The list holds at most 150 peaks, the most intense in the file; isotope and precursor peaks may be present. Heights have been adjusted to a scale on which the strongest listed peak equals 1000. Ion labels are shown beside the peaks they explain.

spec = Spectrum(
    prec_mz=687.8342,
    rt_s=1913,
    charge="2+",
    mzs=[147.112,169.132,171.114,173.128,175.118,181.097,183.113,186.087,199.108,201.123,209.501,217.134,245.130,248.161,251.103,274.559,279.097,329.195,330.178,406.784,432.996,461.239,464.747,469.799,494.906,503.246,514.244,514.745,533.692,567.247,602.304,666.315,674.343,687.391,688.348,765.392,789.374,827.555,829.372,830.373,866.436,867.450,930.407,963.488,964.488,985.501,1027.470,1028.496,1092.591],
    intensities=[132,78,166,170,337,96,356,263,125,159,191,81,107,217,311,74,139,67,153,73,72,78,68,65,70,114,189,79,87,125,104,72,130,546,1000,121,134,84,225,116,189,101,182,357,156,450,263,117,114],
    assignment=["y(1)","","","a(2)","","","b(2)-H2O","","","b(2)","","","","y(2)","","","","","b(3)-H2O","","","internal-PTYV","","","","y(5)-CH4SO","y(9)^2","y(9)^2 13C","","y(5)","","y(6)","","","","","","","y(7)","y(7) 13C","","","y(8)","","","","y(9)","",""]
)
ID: VTFPTYVM[Oxidation]GDTK
Conf.: 0.99
Modified residues: oxidation on M8
Molecular formula: C62H95N13O20S
Theoretical neutral mass: 1373.6537 Da
Error: +0.1 ppm
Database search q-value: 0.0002
Source protein: Isoform 3 of Calcium-binding tyrosine phosphorylation-regulated protein (CABYR, O75952-3)
Protein positions: 242-253
Measured neutral mass: 1373.654 Da
Residues the ladder does not order: V1-T2, M8-D10

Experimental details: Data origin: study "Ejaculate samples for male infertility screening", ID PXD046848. The specimen is from Homo sapiens. Recorded for this sample: material: spermatozoa; clinical group: healthy normozoospermic fertile. The proteins had been digested by trypsin. Instrument for these spectra: Q Exactive HF.